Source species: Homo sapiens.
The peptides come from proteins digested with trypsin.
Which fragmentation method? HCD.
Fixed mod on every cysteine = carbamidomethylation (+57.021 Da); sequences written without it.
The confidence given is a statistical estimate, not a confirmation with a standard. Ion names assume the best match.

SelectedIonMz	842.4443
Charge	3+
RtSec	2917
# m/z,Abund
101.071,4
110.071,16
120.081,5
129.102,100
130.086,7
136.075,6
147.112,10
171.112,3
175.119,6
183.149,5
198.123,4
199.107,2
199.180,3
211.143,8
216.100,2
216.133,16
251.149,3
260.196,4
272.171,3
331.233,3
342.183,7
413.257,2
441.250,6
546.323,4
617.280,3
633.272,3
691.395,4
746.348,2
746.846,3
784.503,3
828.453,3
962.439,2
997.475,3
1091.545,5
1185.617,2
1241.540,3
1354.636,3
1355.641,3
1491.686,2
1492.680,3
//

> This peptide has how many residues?
21 residues in total.

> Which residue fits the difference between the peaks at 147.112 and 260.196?
Observed 113.084, residue mass 113.084, matched to leucine or isoleucine (L/I).

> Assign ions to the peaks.
y1 +K 147.112, y2 +L 260.196, y3 +A 331.233, y5 +SQ 546.323, y8 +CQY 997.475, y10 +ED 1241.540, y11 +L 1354.636, y12 +H 1491.686, y12^2 746.348, y18^2 1091.545, b2 +SK 216.133, y1-H2O 129.102, y1-NH3 130.086, b2-H2O 198.123, b2-NH3 199.107, int PLM 342.183, int PLMV 441.250, int PLMVIH 691.395, imm(Q) 101.071, imm(H) 110.071, imm(Y) 136.075, y12^2 13C 746.846, y11 13C 1355.641, y12 13C 1492.680

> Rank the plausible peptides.
SKKPLMVIHHLEDCQYSQALK 0.90

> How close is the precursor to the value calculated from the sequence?
The calculated m/z equals 842.4383; accordingly, the error equals +7.1 ppm.